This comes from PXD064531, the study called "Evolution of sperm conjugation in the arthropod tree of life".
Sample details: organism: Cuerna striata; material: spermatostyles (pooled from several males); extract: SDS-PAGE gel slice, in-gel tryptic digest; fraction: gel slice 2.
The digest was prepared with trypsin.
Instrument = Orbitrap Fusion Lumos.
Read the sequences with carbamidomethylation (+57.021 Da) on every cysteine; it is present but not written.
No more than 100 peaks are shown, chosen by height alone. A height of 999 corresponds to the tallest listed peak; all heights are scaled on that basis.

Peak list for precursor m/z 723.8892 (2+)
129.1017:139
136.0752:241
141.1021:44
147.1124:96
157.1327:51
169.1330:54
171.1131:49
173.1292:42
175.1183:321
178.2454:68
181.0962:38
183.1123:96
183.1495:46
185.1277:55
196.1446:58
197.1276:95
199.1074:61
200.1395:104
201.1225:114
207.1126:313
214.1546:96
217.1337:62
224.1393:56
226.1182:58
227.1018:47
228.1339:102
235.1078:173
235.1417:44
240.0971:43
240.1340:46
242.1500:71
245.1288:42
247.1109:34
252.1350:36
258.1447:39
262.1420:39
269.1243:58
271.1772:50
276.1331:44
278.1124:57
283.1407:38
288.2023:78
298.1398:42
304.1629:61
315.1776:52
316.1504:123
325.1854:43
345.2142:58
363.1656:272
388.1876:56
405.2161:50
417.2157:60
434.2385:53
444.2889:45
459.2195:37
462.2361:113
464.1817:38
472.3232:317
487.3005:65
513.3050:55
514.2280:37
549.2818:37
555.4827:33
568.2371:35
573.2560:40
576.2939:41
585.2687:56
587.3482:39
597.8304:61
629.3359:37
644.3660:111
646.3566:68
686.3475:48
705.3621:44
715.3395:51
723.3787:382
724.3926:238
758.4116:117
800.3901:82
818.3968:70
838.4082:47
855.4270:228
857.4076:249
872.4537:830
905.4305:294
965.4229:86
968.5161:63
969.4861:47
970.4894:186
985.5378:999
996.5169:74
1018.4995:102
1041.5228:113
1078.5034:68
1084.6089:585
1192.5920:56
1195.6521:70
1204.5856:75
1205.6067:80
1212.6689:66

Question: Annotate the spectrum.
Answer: internal AI-28 (157.1327); y1 (175.1183); internal AI (185.1277); internal QV-28 (200.1395); a2 (207.1126); internal QV (228.1339); b2 (235.1078); y2-17 (271.1772); internal FQ (276.1331); y2 (288.2023); b3 (363.1656); a4 (434.2385); b4 (462.2361); y4 (472.3232); y5 (587.3482); y11-18^2 (597.8304); y6 (644.3660); y7 (758.4116); y8-17 (855.4270); y8 (872.4537); y9-17 (968.5161); y9 (985.5378); y10 (1084.6089); y11-17 (1195.6521); y11 (1212.6689)

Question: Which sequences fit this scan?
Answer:
1. SFQVINNGDAIIR - 99%

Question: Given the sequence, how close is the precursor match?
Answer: Calculated m/z: 723.8886; error: +0.8 ppm.